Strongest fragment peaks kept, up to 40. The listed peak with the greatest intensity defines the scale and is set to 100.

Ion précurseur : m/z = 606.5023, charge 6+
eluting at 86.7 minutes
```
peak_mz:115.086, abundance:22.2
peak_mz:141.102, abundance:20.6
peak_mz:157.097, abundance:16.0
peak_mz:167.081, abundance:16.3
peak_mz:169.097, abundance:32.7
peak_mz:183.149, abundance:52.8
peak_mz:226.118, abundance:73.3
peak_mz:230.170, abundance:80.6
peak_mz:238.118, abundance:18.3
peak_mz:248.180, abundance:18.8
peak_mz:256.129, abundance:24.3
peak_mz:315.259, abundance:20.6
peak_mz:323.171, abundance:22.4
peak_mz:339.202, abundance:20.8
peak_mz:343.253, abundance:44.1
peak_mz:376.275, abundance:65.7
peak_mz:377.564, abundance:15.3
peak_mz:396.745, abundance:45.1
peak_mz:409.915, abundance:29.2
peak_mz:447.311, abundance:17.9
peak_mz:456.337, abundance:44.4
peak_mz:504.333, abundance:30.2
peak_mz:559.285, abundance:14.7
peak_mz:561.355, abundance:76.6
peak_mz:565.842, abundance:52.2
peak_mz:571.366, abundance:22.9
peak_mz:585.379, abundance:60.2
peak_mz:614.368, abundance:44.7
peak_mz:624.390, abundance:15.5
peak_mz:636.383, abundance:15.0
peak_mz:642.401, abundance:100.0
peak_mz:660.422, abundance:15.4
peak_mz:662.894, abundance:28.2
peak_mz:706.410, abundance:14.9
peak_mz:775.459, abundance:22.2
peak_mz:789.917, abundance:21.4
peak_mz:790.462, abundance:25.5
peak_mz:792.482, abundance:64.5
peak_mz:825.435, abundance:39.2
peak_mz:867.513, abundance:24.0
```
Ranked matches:
  (+229.16)-ILEGPQQSLSGS(+79.97)PLQPIPASPPPQIPPGLRPR, probability 0.40
  (+229.16)-ILEGPQQS(+79.97)LSGSPLQPIPASPPPQIPPGLRPR, probability 0.40
  (+229.16)-ILEGPQQSLS(+79.97)GSPLQPIPASPPPQIPPGLRPR, probability 0.10
The doubt is over which residue is modified.
Protein match: DNA-directed RNA polymerase I subunit RPA34 (POLR1G, O15446); Organism: Homo sapiens; Precursor neutral mass: 3632.970 Da
Fragment ions (first sequence): b4 at 642.401, cleaved tag at 230.170, PQ internal at 226.118, y7 at 792.482, b3 at 585.379, y10++ at 565.842, y7++ at 396.745, y11++ at 614.368, b2 at 456.337, b1 at 343.253, PA internal at 169.097, y11+++ at 409.915, y12++ at 662.894, y15++ at 790.462, PAS internal at 256.129, b6 at 867.513, PPQ internal at 323.171, y7-NH3 at 775.459, PLQ internal at 339.202, a1 at 315.259, PA-CO internal at 141.102, PAS-H2O internal at 238.118, b4-H2O at 624.390, y10+++ at 377.564, y13++ at 706.410

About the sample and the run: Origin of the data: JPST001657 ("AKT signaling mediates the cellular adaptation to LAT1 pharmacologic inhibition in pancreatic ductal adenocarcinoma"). Species of origin: Homo sapiens. Proteins were subjected to digestion with trypsin. Which instrument? Q Exactive.